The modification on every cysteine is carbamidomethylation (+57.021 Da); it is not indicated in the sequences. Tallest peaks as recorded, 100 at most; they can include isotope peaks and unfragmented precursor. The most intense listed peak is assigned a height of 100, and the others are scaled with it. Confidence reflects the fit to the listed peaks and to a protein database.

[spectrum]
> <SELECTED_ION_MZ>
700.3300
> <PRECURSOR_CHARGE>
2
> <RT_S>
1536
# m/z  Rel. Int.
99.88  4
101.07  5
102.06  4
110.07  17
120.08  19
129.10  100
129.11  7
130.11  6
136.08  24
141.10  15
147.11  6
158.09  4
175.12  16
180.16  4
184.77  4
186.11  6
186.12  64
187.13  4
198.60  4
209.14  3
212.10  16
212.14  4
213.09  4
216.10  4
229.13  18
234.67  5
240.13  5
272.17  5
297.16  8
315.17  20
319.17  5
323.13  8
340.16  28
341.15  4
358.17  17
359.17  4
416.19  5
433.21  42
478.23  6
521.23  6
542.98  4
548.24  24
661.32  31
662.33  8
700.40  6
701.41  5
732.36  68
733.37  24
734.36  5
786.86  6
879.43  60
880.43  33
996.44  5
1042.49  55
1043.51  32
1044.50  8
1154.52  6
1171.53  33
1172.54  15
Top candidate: (+43.01)-GKEYFAIDNSGR
Probability correct: 0.90
Other contenders: -
Chemical formula: C60H90N18O21; Cleavages seen: 9 of 11; From protein: Cadherin-5 (CDH5, P33151); Protein positions: 196-207; Protein's organism: Homo sapiens; Measured neutral mass: 1398.645 Da
Assignments:
ion	m/z
Imm-E	102.06
Imm-F	120.08
Imm-R	129.11
Imm-Y	136.08
y1-NH3	158.09
y1	175.12
b2-NH3	212.10
b2	229.13
y3	319.17
b3-H2O	340.16
b3-NH3	341.15
b3	358.17
b3 13C	359.17
y4-NH3	416.19
y4	433.21
b4	521.23
y5	548.24
y6	661.32
y6 13C	662.33
y7	732.36
y7 13C	733.37
y7 13C2	734.36
y8	879.43
y8 13C	880.43
y9	1042.49
y10-NH3	1154.52
y10	1171.53
y10 13C	1172.54

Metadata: Sample: Homo sapiens. The sample: material: lung tissue; clinical group: adjacent non-tumor lung; method: label-free LC-MS/MS, Q Exactive, basic reversed-phase fractionation; fraction: bRPLC fraction 08. Digestion of the proteins employed trypsin. Fragmented using HCD.